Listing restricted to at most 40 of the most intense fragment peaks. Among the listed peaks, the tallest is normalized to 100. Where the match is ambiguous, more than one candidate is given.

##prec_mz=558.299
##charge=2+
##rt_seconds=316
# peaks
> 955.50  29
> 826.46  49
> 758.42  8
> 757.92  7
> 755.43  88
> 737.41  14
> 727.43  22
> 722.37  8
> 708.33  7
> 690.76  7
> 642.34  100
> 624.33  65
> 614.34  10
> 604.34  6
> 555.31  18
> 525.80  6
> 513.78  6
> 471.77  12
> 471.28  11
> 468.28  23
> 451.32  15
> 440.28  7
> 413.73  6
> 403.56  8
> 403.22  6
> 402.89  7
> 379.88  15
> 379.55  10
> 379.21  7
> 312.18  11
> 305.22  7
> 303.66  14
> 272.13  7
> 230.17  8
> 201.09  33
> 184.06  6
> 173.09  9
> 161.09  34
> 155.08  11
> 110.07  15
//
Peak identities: y2 +AA at 161.09, b1 +(tmtpro)-Y at 468.28, b2 +S at 555.31, b3 +S at 642.34, b4 +L at 755.43, b5 +A at 826.46, b6 +E at 955.50, y3-H2O at 272.13, b3-H2O at 624.33, b4-H2O at 737.41, a1 at 440.28, a3 at 614.34, a4 at 727.43, int AE-CO at 173.09, int AE at 201.09, tag ion at 305.22
Assignment: (tmtpro)-YSSLAEAA
Estimated confidence: very high
Mods: a TMTpro tag on the N-terminus
Chemical formula: C43[13C]7H79N9[15N]2O17
Theoretical neutral mass: 1114.5831 Da
Bonds covered: 6 of 7
Source protein: Carbonic anhydrase 1 (CA1, P00915)
Position in protein: 129-136
Precursor neutral mass: 1114.583 Da
Order not shown by the fragments: none

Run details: The material is from Homo sapiens. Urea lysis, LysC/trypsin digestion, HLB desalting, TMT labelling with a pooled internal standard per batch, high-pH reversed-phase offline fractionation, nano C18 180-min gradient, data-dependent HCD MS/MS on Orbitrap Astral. Conditions of this sample: run type: fraction series; material: spinal cord tissue; extract: high-pH reversed-phase peptide fraction; fraction: 56. Digestion of the proteins employed trypsin. Instrument: Orbitrap Astral, HCD.